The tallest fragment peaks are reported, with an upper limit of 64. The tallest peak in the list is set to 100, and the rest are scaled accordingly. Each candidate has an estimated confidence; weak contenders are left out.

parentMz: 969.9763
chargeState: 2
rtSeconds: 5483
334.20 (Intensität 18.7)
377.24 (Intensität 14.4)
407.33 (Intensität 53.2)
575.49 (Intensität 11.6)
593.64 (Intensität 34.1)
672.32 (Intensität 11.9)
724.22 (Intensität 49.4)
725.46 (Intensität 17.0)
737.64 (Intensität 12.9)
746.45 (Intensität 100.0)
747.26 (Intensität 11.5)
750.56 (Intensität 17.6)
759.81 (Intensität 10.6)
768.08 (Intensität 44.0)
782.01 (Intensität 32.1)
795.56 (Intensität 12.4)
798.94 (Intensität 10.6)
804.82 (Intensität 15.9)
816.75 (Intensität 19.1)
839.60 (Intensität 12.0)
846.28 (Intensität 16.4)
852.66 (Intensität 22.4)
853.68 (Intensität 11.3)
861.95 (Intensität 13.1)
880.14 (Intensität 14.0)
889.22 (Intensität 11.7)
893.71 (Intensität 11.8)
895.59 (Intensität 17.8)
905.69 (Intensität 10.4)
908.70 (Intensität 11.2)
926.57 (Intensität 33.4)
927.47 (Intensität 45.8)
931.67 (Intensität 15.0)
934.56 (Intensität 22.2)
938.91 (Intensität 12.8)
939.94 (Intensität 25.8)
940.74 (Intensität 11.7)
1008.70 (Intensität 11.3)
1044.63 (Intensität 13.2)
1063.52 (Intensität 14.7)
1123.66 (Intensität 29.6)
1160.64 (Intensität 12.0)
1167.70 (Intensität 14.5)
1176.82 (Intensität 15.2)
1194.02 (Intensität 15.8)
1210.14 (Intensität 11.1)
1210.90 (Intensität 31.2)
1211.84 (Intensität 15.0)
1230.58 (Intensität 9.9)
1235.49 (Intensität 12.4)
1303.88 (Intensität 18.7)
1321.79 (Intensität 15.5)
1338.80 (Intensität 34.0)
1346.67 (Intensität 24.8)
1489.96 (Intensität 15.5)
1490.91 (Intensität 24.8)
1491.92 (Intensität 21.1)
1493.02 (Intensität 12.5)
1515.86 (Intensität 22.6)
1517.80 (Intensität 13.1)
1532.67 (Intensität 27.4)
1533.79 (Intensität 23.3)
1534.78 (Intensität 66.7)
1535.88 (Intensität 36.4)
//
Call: FADAPVQSDIK[+43.0058]MWPYK - fairly high, 90%
Mods: carbamylation on K11
Calculated mass: 1937.9346 Da
Precursor error: +1.8 ppm
Share of listed intensity explained: 45%
Bond coverage: 10 of 15
Labelled peaks:
m/z 1534.78: y12
m/z 407.33: y3
m/z 724.22: y5
m/z 768.08: y12++
m/z 1535.88: y12 iso1
m/z 593.64: y4
m/z 1338.80: y10
m/z 1210.90: y9
m/z 1123.66: y8
m/z 1532.67: b13
m/z 1346.67: b12
m/z 1533.79: b13 iso1
m/z 1515.86: b13-NH3
m/z 334.20: b3
m/z 895.59: y6
m/z 1321.79: y10-NH3
m/z 1211.84: y9 iso1
m/z 931.67: b9
m/z 377.24: a4
m/z 1044.63: b10
m/z 1517.80: y12-NH3
m/z 575.49: y4-H2O
m/z 1008.70: y7

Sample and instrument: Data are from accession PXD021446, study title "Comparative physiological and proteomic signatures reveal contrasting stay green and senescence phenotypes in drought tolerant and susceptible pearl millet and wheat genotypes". Organisms in this study: Triticum aestivum and [Pennisetum] glaucum subsp. monodii. Conditions of this sample: extract: total protein, SDS-PAGE pre-fractionated, in-gel tryptic digest. Peptides were generated by digestion with trypsin. Setup: LTQ Orbitrap Elite, CID. The fragment scans are low resolution (about ±0.5 m/z).